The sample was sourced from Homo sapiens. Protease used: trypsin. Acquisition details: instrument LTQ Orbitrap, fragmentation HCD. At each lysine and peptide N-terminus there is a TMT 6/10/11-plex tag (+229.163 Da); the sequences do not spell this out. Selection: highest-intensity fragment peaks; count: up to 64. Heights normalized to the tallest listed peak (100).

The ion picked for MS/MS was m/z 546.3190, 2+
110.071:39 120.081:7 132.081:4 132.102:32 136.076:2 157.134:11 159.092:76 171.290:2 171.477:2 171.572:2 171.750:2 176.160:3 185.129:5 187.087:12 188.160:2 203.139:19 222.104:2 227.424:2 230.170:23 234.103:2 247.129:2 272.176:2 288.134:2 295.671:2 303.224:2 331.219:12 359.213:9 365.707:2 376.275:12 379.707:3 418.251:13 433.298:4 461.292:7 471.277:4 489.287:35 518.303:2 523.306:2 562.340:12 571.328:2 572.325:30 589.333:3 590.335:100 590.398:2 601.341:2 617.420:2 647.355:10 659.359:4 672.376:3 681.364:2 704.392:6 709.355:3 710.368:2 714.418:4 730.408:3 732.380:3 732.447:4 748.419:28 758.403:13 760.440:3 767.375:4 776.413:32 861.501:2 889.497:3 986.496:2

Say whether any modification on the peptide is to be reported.
The answer is no.

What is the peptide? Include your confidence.
TSATWLAL
Conf.: 99%

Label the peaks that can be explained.
  590.34 b4
  159.09 immonium W
  489.29 b3
  132.10 y1
  776.41 b5
  572.33 b4-H2O
  748.42 a5
  230.17 whole tag
  203.14 y2
  418.25 b2
  758.40 b5-H2O
  331.22 b1
  562.34 a4
  461.29 a3
  185.13 y2-H2O
  471.28 b3-H2O
  889.50 b6
  288.13 int. TW
  861.50 a6
  303.22 a1

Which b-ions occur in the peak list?
b1, b2, b3, b4, b5 and b6.